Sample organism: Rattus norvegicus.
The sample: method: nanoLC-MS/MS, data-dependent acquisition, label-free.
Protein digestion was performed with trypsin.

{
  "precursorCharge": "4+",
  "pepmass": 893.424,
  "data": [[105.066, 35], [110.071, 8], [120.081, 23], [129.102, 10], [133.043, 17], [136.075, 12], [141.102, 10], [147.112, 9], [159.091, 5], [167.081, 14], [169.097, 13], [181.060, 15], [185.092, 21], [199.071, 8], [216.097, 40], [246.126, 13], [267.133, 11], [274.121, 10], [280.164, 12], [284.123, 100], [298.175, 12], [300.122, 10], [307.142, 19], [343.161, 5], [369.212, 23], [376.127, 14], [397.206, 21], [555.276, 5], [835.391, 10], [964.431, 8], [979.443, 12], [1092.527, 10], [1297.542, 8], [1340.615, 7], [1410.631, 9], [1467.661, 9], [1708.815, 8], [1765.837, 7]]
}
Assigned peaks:
y1 +K	147.112
y2 +C(+57.02)	307.142
y6	835.391
y7 +E	964.431
y12	1467.661
b2 +SQ	216.097
b3 +C(+57.02)	376.127
b11	1297.542
b12 +I	1410.631
y1-H2O	129.102
b2-NH3	199.071
internal LPS-H2O	280.164
internal PAD	284.123
internal LPS	298.175
internal DNI	343.161
internal PSIA	369.212
internal IPAD	397.206
internal PSIAAD	555.276
imm. H	110.071
imm. F	120.081
imm. C(cam)	133.043
Candidate: SQC(+57.02)LAEIEHDNIPADLPSIAADFVEDKE(+57.02)VC(+57.02)K
Probability correct: 15%
Also possible: SQC(+57.02)LAEIEHDNIPADLPSIAADFVEDK(+57.02)EVC(+57.02)K (15%); SQC(+57.02)LAEIEHDNIPADLPSIAADFVED(+57.02)KEVC(+57.02)K (10%)
Same sequence; the site is what is uncertain.
Observed mass: 3569.667 Da